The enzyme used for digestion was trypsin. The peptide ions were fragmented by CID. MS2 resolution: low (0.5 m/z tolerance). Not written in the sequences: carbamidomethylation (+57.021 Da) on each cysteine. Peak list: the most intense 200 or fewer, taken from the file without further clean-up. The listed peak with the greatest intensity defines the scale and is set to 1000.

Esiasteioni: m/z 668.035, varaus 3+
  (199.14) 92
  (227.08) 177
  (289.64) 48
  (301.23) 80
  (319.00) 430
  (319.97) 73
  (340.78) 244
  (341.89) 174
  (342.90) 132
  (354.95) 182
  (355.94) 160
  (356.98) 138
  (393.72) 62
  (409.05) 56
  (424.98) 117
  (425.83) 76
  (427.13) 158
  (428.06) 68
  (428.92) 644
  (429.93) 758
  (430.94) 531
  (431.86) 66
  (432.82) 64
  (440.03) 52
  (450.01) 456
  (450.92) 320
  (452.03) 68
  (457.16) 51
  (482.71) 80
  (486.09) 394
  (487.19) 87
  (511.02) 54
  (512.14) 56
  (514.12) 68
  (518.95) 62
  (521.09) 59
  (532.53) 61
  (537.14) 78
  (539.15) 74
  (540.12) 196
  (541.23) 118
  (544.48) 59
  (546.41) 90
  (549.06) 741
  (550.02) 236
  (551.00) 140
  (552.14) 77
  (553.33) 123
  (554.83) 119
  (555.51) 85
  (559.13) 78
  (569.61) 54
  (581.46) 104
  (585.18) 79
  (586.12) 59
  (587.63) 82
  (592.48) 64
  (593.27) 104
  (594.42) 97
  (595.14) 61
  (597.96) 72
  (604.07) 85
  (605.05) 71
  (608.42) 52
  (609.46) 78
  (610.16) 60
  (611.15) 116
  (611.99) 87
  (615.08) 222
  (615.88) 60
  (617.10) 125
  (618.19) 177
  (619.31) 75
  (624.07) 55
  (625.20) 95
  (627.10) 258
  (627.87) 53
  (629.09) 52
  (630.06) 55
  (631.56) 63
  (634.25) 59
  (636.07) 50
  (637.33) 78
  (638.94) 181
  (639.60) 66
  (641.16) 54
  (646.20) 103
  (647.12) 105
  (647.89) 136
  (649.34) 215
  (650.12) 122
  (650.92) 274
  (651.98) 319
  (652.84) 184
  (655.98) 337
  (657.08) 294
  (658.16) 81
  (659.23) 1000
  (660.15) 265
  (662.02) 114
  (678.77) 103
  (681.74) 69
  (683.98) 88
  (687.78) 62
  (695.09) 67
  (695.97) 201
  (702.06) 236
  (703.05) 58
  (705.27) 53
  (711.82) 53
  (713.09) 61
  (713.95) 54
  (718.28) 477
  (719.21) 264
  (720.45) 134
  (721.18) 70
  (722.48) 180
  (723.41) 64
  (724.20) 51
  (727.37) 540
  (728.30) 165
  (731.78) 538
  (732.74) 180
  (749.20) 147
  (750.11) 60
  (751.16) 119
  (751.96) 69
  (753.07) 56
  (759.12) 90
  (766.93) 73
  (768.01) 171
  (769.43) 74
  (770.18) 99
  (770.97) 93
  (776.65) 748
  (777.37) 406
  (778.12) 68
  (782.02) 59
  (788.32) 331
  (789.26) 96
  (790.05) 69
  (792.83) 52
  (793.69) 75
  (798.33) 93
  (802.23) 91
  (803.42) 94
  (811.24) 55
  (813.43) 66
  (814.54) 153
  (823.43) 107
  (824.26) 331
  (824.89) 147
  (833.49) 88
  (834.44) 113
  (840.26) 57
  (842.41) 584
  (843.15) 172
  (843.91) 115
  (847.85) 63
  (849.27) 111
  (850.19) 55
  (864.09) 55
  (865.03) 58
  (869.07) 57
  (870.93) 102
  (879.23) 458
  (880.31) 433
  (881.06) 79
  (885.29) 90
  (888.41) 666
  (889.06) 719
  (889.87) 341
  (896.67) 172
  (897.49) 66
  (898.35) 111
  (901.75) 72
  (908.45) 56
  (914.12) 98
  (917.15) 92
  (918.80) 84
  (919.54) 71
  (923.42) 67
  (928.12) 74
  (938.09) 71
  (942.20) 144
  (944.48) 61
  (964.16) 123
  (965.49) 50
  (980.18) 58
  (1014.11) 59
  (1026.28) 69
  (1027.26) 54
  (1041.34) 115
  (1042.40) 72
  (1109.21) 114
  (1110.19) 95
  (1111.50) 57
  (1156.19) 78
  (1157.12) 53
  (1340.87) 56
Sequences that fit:
#1 LIQ(deam)AIEDLKLDSLVMGSR [0.95]
Modified residues: deamidation on Q3 | Chemical formula: C87H152N22O29S | Calculated monoisotopic mass: 2001.0816 Da | Backbone bonds with an ion: 10 of 17 | Measured neutral mass: 2001.083 Da
Annotated peaks: 319.00 = y3+, 450.01 = y4+, 549.06 = y5+, 749.20 = y7+, 553.33 = y10++, 731.78 = y13++, 788.32 = y14++, 824.26 = y15++, 888.41 = y16++, 227.08 = b2+, 427.13 = b4+, 540.12 = b5+, 627.10 = b11++, 727.37 = b13++, 776.65 = b14++, 842.41 = b15++, 870.93 = b16++, 718.28 = b13-H2O++, 550.02 = y5+ M+1, 750.11 = y7+ M+1